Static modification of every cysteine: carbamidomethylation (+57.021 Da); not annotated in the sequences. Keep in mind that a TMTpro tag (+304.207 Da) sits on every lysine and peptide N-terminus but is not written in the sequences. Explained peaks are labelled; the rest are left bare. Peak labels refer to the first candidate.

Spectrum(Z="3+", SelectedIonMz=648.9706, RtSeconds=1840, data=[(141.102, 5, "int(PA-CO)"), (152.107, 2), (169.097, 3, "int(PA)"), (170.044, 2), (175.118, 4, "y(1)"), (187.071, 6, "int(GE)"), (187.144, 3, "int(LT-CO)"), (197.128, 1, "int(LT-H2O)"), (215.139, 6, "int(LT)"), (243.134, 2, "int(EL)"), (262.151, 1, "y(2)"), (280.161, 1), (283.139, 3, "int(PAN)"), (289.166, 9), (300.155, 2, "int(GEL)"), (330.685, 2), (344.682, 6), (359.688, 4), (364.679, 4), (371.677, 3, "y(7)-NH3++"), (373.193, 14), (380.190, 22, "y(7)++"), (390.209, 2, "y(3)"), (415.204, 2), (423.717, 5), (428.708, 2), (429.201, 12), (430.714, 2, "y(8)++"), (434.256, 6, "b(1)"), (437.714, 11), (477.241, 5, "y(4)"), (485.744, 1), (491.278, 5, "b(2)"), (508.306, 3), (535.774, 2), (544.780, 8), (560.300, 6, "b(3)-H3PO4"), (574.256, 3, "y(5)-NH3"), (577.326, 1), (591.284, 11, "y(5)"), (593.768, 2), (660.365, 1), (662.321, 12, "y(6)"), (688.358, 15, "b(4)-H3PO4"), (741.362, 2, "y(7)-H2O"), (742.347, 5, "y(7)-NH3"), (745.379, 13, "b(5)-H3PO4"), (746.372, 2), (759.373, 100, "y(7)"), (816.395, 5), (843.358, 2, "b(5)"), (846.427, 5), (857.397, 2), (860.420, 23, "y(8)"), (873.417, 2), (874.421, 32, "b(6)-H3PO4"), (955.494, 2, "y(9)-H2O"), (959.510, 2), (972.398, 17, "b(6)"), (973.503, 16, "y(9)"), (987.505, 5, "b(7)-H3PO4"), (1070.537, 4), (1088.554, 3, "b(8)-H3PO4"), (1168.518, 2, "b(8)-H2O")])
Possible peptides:
1. EGS(+79.97)QGELTPANSQSR [almost certain, 99%]
Elemental formula: C69[13C]7H127N22[15N]2O33P
Monoisotopic mass: 1943.8911 Da
Error: -0.6 ppm
Bond coverage: 12 of 14
Protein: COP9 signalosome complex subunit 1 (GPS1, Q13098)
Position in protein: 472-486
Measured neutral mass: 1943.890 Da
Residues whose order the peaks leave open: S3-G5

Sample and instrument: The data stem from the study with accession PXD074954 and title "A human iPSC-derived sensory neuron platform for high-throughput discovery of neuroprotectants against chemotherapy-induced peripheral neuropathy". The sample under study is from Homo sapiens. Experimental condition: run type: fraction series; extract: Fe-NTA phosphopeptide enrichment; fraction: 17. Proteins were digested with trypsin. Run on Orbitrap Ascend, fragmented with HCD.